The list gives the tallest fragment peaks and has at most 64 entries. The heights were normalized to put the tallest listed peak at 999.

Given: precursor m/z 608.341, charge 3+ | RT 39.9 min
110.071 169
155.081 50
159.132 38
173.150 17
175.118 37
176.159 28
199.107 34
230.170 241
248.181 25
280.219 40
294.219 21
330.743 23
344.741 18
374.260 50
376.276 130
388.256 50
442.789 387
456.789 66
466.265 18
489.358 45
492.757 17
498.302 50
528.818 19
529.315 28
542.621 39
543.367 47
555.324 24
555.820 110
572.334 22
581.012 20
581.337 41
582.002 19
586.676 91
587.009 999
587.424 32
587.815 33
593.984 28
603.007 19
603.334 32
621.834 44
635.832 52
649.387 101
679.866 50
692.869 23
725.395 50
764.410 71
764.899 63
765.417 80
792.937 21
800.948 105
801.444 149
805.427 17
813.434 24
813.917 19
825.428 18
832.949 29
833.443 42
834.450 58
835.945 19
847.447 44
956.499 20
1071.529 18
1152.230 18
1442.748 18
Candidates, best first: {"[+229.1629]-K[+229.1629]TSHM[+15.9949]DC[+57.0215]IK[+229.1629]": "99%"}
Modified residues: a TMT 6/10/11-plex tag on the N-terminus, a TMT 6/10/11-plex tag on K1, oxidation on M5, carbamidomethylation on C7 and a TMT 6/10/11-plex tag on K9
Elemental formula: C69[13C]12H138N17[15N]3O22S2
Calculated monoisotopic mass: 1822.0050 Da
Bonds covered: 8 of 8
Precursor neutral mass: 1822.001 Da
Peak annotations: Imm-H (110.071), whole tag (230.170), b1^2+ (294.219), b2^2+ (344.741), y1 (376.276), b3^2+ (388.256), b4^2+ (456.789), y2 (489.358), precursor-CH4SO^3+ (587.009), b1 (587.424), b6^2+ (587.815), y3 (649.387), y4 (764.410), y5-CH4SO (847.447)

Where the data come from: The sample analysed here came from Bos taurus. Cleavage enzyme: trypsin. Source instrument: Q Exactive.